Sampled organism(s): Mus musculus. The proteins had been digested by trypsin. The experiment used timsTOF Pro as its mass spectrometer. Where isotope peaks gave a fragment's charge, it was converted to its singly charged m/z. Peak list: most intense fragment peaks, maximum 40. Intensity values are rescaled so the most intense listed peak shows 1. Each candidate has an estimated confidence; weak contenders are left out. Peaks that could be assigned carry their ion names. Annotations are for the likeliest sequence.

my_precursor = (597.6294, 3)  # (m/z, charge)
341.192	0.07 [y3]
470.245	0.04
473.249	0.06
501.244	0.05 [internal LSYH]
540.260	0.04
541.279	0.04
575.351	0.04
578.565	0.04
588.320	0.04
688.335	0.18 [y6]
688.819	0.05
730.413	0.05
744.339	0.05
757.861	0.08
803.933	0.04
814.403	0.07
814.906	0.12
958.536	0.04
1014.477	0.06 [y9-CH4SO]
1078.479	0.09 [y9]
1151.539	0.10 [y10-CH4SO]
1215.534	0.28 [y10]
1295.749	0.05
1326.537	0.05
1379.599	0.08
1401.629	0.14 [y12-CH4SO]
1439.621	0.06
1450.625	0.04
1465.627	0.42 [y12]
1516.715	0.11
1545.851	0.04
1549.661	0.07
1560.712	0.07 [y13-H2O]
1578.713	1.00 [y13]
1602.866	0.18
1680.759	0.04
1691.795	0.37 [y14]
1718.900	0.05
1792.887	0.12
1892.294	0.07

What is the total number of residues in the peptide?
15 residues long.

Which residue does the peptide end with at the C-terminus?
Lysine (K)

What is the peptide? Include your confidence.
VLLSYHGWM(ox)FAEHGK
Confidence in the match: secure

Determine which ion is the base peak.
m/z 1578.713 = y13; the last 13 residues (LSYHGWMFAEHGK), charge 1+.

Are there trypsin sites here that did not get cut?
No missed sites.

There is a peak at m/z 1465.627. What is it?
m/z 1465.627, ion y12, the last 12 residues (SYHGWMFAEHGK), charge 1+.